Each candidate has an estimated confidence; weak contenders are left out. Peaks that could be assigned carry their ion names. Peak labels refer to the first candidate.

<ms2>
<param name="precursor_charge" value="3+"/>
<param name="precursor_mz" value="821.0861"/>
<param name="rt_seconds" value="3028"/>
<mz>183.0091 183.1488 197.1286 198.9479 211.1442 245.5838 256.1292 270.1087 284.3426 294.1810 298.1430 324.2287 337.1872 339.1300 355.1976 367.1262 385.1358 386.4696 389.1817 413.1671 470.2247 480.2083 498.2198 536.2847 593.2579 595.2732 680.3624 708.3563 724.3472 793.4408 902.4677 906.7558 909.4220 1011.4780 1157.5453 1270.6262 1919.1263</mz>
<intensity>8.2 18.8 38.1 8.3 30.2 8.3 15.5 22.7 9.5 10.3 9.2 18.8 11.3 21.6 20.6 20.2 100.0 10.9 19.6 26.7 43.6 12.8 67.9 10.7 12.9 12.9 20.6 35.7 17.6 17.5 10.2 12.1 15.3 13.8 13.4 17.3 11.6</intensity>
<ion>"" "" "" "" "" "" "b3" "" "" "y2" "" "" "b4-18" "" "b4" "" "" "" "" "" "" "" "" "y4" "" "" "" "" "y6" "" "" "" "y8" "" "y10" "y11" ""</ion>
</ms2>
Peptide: SAPVIPAEDPTLLFTNAGMNQFK
ID confidence: 0.90
Also possible: none close
PTMs: none
Observed mass: 2460.236 Da
Stretches of unproven order: S1-P3, I5-L12, F14-T15, N16-A17, G18-M19, N20-Q21, F22-K23

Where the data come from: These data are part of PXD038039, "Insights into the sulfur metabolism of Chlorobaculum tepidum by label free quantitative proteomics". Derived from Chlorobaculum tepidum TLS. Experimental condition: material: extracellular sulfur globules; time: 40 hours post incubation. The sample was digested using trypsin. The technique used to fragment the peptides was HCD.